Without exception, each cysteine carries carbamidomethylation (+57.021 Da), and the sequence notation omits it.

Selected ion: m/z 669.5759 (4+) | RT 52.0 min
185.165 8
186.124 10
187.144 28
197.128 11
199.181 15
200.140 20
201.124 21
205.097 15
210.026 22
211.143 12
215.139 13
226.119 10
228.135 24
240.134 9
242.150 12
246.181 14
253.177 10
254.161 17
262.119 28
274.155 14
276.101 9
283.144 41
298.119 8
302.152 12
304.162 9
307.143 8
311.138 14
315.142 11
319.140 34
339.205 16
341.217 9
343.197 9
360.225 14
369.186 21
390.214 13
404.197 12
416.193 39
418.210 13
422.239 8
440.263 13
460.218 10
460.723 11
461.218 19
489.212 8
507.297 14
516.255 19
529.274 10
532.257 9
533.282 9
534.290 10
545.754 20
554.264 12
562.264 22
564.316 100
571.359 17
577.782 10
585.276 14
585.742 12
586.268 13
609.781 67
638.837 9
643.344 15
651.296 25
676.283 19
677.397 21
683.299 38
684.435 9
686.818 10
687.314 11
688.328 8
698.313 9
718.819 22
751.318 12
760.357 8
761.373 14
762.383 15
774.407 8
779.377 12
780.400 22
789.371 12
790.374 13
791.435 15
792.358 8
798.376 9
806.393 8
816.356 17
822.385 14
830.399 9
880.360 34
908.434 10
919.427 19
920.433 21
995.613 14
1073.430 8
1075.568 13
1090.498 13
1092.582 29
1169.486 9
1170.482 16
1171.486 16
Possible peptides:
1. SIEM[+15.9949]HHEPLQM[+15.9949]AFPGFNIGFNVK | 98%
Molecular formula: C121H179N31O34S2
Intensity explained: 37%
Precursor neutral mass: 2674.274 Da
Peak annotations:
y2	246.181
y3	360.225
y4	507.297
y5	564.316
y6	677.397
y6 2+	339.205
y7	791.435
y10	1092.582
b2	201.124
b6	751.318
b7	880.360
b8 2+	489.212
b9	1090.498
b9 2+	545.754
b10 2+	609.781
b11 2+	683.299
b12 2+	718.819
b13 2+	792.358
y3-NH3	343.197
y7-NH3	774.407
y10-NH3	1075.568
int. FPG	302.152
int. GFN	319.140
int. PGFN	416.193
int. GFNV	418.210
int. PGFNI	529.274

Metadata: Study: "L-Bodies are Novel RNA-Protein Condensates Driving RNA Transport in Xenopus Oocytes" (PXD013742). This sample is of Xenopus laevis origin. The study isolates L-bodies, RNA-protein condensates involved in RNA localization in Xenopus oocytes, and characterizes their proteome. Cross-linked stage II oocyte lysate was separated by size-exclusion chromatography, and void-volume fraction pools were immunoprecipitated with antibodies against an hnRNP protein or Staufen, or with control IgG, for LC-MS/MS. Protease used: trypsin. The instrument in this experiment was Q Exactive.